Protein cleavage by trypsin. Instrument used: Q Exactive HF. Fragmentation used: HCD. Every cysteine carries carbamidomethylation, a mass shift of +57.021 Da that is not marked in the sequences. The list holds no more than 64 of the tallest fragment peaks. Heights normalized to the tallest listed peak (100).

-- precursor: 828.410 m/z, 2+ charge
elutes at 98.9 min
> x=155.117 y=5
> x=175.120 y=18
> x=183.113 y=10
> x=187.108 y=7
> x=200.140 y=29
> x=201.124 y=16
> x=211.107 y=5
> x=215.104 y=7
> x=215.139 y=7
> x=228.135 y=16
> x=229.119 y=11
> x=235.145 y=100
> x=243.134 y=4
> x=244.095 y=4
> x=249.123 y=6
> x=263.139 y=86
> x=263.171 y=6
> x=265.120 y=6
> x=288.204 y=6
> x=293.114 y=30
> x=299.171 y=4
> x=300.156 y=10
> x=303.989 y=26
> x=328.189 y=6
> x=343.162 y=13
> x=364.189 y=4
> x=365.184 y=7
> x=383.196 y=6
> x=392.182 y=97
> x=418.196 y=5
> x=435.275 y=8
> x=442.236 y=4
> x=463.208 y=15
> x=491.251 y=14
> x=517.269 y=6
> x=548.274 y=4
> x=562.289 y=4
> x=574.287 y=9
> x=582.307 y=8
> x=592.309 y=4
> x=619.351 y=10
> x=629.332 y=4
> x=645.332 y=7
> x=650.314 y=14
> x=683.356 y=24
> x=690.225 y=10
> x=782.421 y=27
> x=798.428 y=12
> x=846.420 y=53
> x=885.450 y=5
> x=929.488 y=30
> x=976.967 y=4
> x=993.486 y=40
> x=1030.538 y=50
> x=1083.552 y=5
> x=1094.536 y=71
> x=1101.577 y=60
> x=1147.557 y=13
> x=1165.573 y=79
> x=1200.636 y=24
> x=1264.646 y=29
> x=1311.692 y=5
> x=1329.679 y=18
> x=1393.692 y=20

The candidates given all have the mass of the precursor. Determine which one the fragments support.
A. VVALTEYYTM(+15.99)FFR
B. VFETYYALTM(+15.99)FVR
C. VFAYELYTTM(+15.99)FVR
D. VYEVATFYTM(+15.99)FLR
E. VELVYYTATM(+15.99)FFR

Chosen: D (VYEVATFYTM(+15.99)FLR).

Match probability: 0.99
Peak identities:
175.120 y1+
201.124 internal-EV-CO
211.107 internal-EV-H2O
229.119 internal-EV
235.145 a2+
249.123 internal-TF
263.139 b2+
265.120 internal-YT
288.204 y2+
293.114 internal-YE
300.156 internal-EVA
364.189 a3+
392.182 b3+
435.275 y3+
491.251 b4+
562.289 b5+
574.287 y9-H2O++
582.307 y4+
645.332 b6-H2O+
683.356 y5+
782.421 y6-CH4SO+
846.420 y6+
929.488 y7-CH4SO+
993.486 y7+
1030.538 y8-CH4SO+
1094.536 y8+
1101.577 y9-CH4SO+
1147.557 y9-H2O+
1165.573 y9+
1200.636 y10-CH4SO+
1264.646 y10+
1329.679 y11-CH4SO+
1393.692 y11+